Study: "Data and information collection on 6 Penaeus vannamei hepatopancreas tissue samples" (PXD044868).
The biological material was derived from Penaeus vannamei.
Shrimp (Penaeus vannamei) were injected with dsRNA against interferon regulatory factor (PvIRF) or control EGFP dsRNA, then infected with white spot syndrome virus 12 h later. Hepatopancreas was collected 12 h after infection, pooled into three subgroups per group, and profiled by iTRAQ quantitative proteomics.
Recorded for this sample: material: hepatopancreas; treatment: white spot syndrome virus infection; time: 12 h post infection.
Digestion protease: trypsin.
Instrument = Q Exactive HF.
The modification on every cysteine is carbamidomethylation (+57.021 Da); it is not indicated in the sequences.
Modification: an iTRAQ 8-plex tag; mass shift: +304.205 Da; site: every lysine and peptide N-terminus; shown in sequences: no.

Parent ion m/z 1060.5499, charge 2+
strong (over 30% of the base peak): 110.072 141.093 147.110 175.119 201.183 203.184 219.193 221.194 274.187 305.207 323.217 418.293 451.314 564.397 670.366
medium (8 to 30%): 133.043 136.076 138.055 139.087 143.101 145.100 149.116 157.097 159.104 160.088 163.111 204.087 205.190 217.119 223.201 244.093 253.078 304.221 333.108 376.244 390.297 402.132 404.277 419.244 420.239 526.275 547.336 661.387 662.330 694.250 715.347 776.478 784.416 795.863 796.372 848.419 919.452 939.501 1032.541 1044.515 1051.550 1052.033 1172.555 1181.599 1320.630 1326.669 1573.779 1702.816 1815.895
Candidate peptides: {"IEGGIEYDSLNVHDVR": "fairly confident"}
Theoretical neutral mass: 2119.0853 Da; Bonds covered: 7 of 15; Source protein: Glutathione peroxidase (C7M84_010284, A0A3R7M445)
Explained peaks: 110.072 imm H; 136.076 imm Y; 175.119 y1; 244.093 internal EGG; 274.187 y2; 390.297 a1; 418.293 b1; 526.275 y4; 547.336 b2; 661.387 b4; 939.501 y8; 1051.550 precursor-H2O^2+; 1052.033 precursor-NH3^2+; 1181.599 b8; 1573.779 y14; 1702.816 y15